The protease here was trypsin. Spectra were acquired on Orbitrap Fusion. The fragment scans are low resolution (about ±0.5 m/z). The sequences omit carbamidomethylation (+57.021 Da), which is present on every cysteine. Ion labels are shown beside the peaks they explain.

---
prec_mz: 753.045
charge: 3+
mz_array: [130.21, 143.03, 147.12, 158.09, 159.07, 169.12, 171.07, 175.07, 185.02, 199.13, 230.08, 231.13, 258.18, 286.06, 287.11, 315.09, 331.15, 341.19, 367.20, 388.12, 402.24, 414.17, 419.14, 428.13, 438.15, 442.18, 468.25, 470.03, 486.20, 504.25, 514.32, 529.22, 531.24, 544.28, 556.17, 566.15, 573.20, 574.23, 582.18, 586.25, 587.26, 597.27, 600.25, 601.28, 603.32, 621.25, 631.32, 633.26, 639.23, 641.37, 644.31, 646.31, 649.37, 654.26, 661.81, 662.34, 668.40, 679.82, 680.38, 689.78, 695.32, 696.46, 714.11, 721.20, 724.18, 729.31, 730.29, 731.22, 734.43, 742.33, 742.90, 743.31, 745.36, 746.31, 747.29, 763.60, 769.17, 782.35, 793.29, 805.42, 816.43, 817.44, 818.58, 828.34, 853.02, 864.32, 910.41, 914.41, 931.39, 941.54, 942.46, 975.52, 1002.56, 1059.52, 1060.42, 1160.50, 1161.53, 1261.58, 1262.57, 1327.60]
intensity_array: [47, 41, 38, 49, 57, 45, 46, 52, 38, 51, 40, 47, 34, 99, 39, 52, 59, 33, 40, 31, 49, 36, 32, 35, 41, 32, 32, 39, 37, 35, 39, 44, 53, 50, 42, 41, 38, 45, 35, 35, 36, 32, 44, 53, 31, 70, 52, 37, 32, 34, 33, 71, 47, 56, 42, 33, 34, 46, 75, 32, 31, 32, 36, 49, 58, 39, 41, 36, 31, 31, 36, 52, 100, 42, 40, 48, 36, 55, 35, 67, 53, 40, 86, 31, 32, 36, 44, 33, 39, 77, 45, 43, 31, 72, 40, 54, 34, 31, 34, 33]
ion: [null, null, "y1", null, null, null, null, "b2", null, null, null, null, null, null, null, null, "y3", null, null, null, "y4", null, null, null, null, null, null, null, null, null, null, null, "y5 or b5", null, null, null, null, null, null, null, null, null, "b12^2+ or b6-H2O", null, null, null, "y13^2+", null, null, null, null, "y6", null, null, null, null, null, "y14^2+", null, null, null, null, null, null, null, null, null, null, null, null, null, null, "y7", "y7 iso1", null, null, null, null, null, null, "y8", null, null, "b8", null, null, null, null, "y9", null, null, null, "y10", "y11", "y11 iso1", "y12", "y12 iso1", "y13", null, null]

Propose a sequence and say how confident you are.
SSEINSLPAPTTGADAVDEAIAK 0.99

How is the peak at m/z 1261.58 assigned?
The ion y13 accounts for m/z 1261.58: the last 13 residues (TTGADAVDEAIAK), charge 1+.

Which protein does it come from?
DUF4090 domain-containing protein (Tery_4020, Q10XI6), residues 4 to 26.